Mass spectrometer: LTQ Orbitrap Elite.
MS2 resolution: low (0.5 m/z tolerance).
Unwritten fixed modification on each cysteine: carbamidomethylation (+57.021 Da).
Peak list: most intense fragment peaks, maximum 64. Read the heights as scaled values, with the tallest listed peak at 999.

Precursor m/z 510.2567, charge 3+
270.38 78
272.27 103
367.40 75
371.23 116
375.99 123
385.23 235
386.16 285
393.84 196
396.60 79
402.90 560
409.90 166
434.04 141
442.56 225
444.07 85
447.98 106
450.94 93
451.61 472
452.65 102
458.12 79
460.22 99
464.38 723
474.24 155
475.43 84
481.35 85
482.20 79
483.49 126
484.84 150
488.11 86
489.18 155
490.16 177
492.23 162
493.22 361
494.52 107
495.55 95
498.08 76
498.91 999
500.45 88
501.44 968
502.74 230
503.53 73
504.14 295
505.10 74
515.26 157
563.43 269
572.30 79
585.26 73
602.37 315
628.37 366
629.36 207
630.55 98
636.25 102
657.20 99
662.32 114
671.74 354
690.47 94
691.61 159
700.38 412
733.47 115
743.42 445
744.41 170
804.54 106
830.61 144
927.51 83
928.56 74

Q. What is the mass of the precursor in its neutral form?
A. Mass (neutral) 1527.748 Da, computed as (m/z − 1.00728) × 3.

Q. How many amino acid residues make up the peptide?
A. 13 residues.

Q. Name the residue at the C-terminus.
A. Residue: arginine (R).

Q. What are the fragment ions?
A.
| m/z | ion |
|---|---|
| 272.27 | y2 +PR |
| 386.16 | y3 +N |
| 515.26 | y4 +E |
| 628.37 | y5 +I |
| 743.42 | y6 +D |
| 927.51 | y8 +PS |
| 464.38 | y8^2 |
| 474.24 | b4 |
| 602.37 | b5 +Q |
| 393.84 | b7^2 +PS |
| 451.61 | b8^2 +D |
| 572.30 | b10^2 +IE |
| 585.26 | b5-17 |
| 498.91 | b9-18^2 |
| 563.43 | b10-18^2 |
| 744.41 | y6 isotope |

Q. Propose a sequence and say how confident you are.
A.
#1 KKGCQPSDIENPR (0.99)

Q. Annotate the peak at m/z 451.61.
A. Ion: b8^2. m/z: 451.61. Corresponds to the first 8 residues (KKGCQPSD), charge 2+.

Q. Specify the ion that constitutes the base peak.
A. It is b9-18^2 at m/z 498.91: the first 9 residues (KKGCQPSDI), charge 2+ after loss of water.

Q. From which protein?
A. Integrin beta-1 (Itgb1, P09055), residues 72 to 84.